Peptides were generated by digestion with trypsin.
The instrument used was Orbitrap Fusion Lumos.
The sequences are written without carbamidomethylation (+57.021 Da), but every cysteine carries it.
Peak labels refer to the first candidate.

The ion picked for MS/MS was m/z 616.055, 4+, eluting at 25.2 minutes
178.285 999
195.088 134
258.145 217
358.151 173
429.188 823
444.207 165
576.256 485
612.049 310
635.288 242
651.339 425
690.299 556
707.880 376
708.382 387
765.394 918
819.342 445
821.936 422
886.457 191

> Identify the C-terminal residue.
K, lysine.

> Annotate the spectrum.
y5 = 635.288 | y11²⁺ = 651.339 | y12²⁺ +L = 707.880 | y13²⁺ +D = 765.394 | y14²⁺ +L = 821.936 | y15²⁺ +E = 886.457 | b2 +HG = 195.088 | b3 +Y = 358.151 | b4 +A = 429.188 | b5 +F = 576.256 | b6 +N = 690.299 | b7 +E = 819.342 | y2-H2O = 258.145 | y12²⁺ iso1 = 708.382

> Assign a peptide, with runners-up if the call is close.
HGYAFNELDLGKREPVTEEEK, probability 99%

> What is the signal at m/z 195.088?
You are looking at b2 at m/z 195.088, which corresponds to the first 2 residues (HG), charge 1+.

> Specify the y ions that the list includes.
y5, y11, y12, y13, y14 and y15.

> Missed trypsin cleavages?
2 missed, following K12 and R13.